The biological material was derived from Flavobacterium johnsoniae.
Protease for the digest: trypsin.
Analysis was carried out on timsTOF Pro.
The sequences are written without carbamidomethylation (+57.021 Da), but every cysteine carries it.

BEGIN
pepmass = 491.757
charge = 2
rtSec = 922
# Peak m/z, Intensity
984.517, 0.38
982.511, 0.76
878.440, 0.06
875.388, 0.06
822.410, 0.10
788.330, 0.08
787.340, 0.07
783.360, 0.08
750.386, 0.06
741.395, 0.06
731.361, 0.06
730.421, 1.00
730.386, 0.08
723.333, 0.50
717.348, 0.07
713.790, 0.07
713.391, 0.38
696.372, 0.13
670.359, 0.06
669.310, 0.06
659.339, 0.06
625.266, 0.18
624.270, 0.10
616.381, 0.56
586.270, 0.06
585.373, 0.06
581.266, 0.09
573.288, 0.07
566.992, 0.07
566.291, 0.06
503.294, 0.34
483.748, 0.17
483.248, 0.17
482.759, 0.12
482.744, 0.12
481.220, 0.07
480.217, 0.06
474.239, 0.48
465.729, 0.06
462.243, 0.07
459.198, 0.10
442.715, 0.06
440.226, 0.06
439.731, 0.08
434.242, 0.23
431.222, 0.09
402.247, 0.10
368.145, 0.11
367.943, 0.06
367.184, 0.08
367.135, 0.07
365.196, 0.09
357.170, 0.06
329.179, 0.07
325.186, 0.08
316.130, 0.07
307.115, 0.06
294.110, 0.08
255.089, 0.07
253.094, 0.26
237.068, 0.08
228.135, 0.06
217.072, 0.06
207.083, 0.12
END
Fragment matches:
253.094	b2
365.196	int HNL
367.135	b3
402.247	y3
434.242	y7++
480.217	b4
482.759	p-H2O++
483.248	p-NH3++
483.748	p-NH3++ isotope
503.294	y4
581.266	b5
616.381	y5
713.391	y6-NH3
730.421	y6
982.511	p
Call: DHNLTLNR
How sure: secure
Molecular formula: C40H67N15O14 | Matched intensity: 47% | Backbone bonds with an ion: 5 of 7 | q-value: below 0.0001